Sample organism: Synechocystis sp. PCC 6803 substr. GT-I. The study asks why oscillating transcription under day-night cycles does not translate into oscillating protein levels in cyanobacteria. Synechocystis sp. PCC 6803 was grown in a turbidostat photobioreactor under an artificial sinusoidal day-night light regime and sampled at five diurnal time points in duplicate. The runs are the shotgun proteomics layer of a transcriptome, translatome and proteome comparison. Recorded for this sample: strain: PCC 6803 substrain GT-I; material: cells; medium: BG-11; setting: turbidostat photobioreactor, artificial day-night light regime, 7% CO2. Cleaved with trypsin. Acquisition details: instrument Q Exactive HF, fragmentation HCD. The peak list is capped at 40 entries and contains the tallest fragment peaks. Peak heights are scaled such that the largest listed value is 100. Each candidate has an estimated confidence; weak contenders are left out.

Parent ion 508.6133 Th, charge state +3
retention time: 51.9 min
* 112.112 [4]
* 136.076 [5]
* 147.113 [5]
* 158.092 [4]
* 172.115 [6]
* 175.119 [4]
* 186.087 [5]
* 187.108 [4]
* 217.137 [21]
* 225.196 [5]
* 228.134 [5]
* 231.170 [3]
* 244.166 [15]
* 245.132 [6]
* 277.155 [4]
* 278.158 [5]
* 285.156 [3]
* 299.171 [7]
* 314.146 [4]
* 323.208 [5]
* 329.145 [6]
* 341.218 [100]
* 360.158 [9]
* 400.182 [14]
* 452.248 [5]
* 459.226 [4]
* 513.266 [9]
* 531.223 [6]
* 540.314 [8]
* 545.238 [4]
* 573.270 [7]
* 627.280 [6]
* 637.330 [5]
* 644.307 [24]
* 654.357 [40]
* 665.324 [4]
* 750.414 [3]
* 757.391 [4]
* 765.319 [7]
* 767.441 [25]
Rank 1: MIDVNALINAQPPK, near certain
PTMs: none
Monoisotopic mass: 1522.8177 Da
Precursor mass error: +0.2 ppm
Explained intensity: 83%
Bonds covered: 11 of 13
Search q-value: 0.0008
Source protein: Slr0147 protein (slr0147, P74446)
Protein's organism: Synechocystis sp.
Specificity: one end was not made by the enzyme
Residues the ladder does not order: M1-I2, A10-Q11
Assignments:
mz,ion
147.113,y1
244.166,y2
341.218,y3
540.314,y5
654.357,y6
767.441,y7
245.132,b2
360.158,b3
459.226,b4
573.270,b5
644.307,b6
757.391,b7
323.208,y3-H2O
452.248,y4-NH3
637.330,y6-NH3
750.414,y7-NH3
627.280,b6-NH3
217.137,a2
158.092,int NA-CO
186.087,int NA
228.134,int IN
285.156,int VNA
299.171,int NAL
314.146,int NAQ
329.145,int DVN
400.182,int DVNA